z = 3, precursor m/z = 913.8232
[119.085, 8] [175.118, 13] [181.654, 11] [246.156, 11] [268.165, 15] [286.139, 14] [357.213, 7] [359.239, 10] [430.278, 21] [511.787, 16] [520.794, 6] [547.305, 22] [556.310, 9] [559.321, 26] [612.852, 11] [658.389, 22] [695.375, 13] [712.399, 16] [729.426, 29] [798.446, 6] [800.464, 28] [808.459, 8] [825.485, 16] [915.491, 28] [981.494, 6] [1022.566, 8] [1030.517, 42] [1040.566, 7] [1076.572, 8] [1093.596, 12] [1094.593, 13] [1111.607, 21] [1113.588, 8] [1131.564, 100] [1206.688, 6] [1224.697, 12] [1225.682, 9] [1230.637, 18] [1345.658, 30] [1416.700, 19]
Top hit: ITALANQIGGTAIVADVTDDAAVEALAR (0.98)
Mods: none | Monoisotopic mass: 2738.4450 Da | Bond coverage: 19 of 27 | From protein: Uncharacterized oxidoreductase Rv0484c (Rv0484c, P9WGR5) | Neutral mass: 2738.448 Da | Stretches of unproven order: I1-Q7, G9-T11
Peaks accounted for: y1 at 175.118 | y2 at 246.156 | b3-H2O at 268.165 | internal-VAD at 286.139 | internal-TALA at 357.213 | y3 at 359.239 | y4 at 430.278 | y5 at 559.321 | y6 at 658.389 | b7-NH3 at 695.375 | b7 at 712.399 | y7 at 729.426 | y8 at 800.464 | b8-NH3 at 808.459 | b8 at 825.485 | y9 at 915.491 | b11-H2O at 1022.566 | y10 at 1030.517 | b11 at 1040.566 | b12-H2O at 1093.596 | b12-NH3 at 1094.593 | b12 at 1111.607 | y11 at 1131.564 | b13-H2O at 1206.688 | b13 at 1224.697 | y12 at 1230.637 | y13 at 1345.658 | y14 at 1416.700

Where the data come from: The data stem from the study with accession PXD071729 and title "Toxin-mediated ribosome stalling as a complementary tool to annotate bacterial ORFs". The biological material was derived from Mycobacterium tuberculosis H37Rv. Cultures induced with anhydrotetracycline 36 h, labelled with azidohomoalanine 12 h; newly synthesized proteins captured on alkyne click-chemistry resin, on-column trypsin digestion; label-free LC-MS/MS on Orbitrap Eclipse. Digested with trypsin. Instrument = Orbitrap Eclipse.